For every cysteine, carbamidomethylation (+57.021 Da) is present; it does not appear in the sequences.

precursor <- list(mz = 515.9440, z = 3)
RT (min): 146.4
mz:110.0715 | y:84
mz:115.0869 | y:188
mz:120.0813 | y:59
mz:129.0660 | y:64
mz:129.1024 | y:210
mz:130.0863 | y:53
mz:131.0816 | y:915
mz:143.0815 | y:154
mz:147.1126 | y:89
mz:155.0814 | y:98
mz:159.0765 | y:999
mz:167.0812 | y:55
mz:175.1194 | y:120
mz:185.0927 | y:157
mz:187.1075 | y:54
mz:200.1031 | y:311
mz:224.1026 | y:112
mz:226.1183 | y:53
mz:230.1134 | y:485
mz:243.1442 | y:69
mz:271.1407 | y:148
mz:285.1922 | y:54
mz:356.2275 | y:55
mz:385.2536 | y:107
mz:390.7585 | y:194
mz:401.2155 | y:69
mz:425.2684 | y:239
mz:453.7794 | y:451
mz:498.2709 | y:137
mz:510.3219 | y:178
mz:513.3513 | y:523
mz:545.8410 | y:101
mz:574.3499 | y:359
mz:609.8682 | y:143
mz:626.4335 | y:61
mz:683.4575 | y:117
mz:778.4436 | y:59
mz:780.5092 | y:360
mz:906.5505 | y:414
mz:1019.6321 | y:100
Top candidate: SAAAGALGS(+79.97)PGLPLRK
Reliability: 99%
Could also be: -
Modified residues: phosphorylation on S9
Backbone bonds with an ion: 7 of 15
Neutral mass: 1544.810 Da
Stretches of unproven order: S1-A2, A4-S9, P13-R15
Labelled peaks: 147.1126 y1; 513.3513 y4; 626.4335 y5; 683.4575 y6; 780.5092 y7; 390.7585 y7 2+; 159.0765 b2; 230.1134 b3; 129.1024 y1-H2O; 130.0863 y1-NH3; 425.2684 y8-H3PO4 2+; 906.5505 y9-H3PO4; 453.7794 y9-H3PO4 2+; 1019.6321 y10-H3PO4; 510.3219 y10-H3PO4 2+; 545.8410 y11-H3PO4 2+; 574.3499 y12-H3PO4 2+; 609.8682 y13-H3PO4 2+; 131.0816 a2; 115.0869 internal AA-CO; 129.0660 internal AG; 143.0815 internal AA; 155.0814 internal PG; 200.1031 internal AAG; 271.1407 internal AAAG

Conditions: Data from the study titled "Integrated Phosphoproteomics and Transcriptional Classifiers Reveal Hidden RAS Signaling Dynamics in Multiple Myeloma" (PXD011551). In terms of species, the sample is from Homo sapiens. Digestion: trypsin. Spectra were recorded on Q Exactive Plus using HCD fragmentation.